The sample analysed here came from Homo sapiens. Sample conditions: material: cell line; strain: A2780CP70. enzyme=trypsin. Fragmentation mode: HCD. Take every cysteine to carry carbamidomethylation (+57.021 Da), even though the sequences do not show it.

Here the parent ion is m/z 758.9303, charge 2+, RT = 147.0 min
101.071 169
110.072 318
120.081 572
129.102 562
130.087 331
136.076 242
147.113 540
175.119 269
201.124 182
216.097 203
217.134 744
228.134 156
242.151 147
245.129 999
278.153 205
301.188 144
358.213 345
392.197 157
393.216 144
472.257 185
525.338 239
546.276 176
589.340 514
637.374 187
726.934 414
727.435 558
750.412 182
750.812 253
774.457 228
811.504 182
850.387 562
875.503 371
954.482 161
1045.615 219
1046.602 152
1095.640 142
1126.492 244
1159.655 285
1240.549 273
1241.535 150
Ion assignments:
m/z 147.113: y1 +K
m/z 393.216: y3 +M(+15.99)V
m/z 589.340: y5 +PV
m/z 774.457: y7 +GK
m/z 875.503: y8 +T
m/z 1045.615: y10 +GL
m/z 1159.655: y11 +N
m/z 245.129: b2 +PF
m/z 358.213: b3 +L
m/z 472.257: b4 +N
m/z 129.102: y1-H2O
m/z 130.087: y1-NH3
m/z 525.338: y5-CH4SO
m/z 811.504: y8-CH4SO
m/z 217.134: a2
m/z 726.934: p-CH4SO 2+
m/z 228.134: internal LN
m/z 120.081: imm(F)
m/z 727.435: p-CH4SO 2+ 13C
Candidates:
1) PFLNGLTGKPVM(+15.99)VK [0.99]
PTMs: oxidation on M12
Chemical formula: C70H117N17O18S
Monoisotopic mass: 1515.8483 Da
Mass error: -1.5 ppm
Bond coverage: 8 of 13
Neutral mass: 1515.846 Da
Order taken from the database: P1-F2, G5-L6, G8-K9, P10-V11, M12-V13